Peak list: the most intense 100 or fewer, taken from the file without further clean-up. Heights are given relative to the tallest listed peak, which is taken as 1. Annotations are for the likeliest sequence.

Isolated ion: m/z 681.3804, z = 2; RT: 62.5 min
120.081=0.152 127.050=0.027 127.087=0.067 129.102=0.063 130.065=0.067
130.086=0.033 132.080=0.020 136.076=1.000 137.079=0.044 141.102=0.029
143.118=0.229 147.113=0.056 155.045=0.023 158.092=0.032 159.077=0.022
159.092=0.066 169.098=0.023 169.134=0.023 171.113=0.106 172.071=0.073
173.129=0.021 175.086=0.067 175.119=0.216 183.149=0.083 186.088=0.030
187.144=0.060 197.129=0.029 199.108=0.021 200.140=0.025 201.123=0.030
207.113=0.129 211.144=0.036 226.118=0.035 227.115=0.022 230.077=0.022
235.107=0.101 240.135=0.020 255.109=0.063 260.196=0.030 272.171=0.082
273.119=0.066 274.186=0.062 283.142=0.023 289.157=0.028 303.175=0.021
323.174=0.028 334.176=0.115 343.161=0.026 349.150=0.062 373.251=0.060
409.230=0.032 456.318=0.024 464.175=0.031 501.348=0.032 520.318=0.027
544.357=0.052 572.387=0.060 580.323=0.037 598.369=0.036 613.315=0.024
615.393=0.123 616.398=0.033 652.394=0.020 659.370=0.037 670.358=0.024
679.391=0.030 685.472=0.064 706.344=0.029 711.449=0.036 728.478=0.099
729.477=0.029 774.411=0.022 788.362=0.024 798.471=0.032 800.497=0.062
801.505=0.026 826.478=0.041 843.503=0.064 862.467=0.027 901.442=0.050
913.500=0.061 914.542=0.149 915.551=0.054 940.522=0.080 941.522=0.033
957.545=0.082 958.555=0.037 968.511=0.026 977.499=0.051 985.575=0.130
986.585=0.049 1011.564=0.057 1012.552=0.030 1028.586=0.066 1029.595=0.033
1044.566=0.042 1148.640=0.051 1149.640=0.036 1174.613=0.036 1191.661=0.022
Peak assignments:
136.076	immonium Y
137.079	immonium Y isotope
143.118	a2
158.092	y1-NH3
171.113	b2
175.119	y1
186.088	internal-AN
207.113	internal-YA-CO
230.077	internal-ND
235.107	internal-YA
274.186	y2
334.176	b3
343.161	internal-NDL
349.150	internal-YAN
373.251	y3
464.175	internal-YAND
544.357	y4
598.369	y5-NH3
615.393	y5
616.398	y5 isotope
711.449	y6-NH3
728.478	y6
729.477	y6 isotope
826.478	y7-NH3
843.503	y7
940.522	y8-NH3
941.522	y8-NH3 isotope
957.545	y8
958.555	y8 isotope
1011.564	y9-NH3
1028.586	y9
1029.595	y9 isotope
1174.613	y10-NH3
Best hit: GIYANDLAK[Carbamyl]VVR 0.90
PTMs: carbamylation on K9 | Chemical formula: C60H100N18O18 | Mass error: -0.0 ppm | Explained intensity: 52% | Backbone bonds with an ion: 10 of 11 | Protein's organism: Salpingoeca rosetta | Measured neutral mass: 1360.746 Da

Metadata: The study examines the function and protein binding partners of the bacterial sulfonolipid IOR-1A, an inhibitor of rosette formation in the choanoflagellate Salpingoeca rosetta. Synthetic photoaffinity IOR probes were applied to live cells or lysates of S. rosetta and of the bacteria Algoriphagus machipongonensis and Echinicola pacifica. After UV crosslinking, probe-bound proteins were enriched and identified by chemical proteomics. Photoaffinity probe (7.5 µM) labelling with UV crosslinking, then click chemistry to biotin-TAMRA. Streptavidin enrichment with on-bead trypsin/Lys-C digestion, or in-gel digestion. Nano-LC on a 50 cm C18 column, DDA on Q Exactive Plus/HF. Cleaved with trypsin.